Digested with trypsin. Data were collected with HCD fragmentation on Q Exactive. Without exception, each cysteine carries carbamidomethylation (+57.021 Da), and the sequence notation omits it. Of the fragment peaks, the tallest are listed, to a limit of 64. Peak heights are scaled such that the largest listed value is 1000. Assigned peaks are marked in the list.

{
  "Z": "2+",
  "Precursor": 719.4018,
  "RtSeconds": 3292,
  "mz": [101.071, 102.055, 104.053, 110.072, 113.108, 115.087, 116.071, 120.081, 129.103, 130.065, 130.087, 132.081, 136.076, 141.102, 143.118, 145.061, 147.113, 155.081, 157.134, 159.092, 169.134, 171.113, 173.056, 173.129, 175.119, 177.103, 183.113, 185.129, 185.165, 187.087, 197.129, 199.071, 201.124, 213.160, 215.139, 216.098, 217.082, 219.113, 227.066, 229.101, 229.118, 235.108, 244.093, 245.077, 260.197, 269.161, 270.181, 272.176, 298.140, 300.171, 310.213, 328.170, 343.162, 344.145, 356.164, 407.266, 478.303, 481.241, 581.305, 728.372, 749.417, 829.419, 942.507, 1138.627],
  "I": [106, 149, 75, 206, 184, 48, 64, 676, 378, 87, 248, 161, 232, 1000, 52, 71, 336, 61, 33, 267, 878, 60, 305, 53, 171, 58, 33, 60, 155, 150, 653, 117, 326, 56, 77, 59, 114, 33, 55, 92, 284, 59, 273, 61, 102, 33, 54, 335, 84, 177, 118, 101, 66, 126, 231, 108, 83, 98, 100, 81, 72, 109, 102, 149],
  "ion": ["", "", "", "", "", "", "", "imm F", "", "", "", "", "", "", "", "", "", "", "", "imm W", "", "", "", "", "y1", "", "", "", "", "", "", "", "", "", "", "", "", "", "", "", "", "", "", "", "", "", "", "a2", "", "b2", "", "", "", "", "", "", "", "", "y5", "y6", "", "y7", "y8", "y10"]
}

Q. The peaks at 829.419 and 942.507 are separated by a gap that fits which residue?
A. The match is leucine or isoleucine (L/I): gap 113.088, residue mass 113.084.

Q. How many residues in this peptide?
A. 12 residues.

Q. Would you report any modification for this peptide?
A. Negative.

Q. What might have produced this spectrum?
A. IWPVLTFAFTSR (confidence 0.99)

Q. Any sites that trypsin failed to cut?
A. None.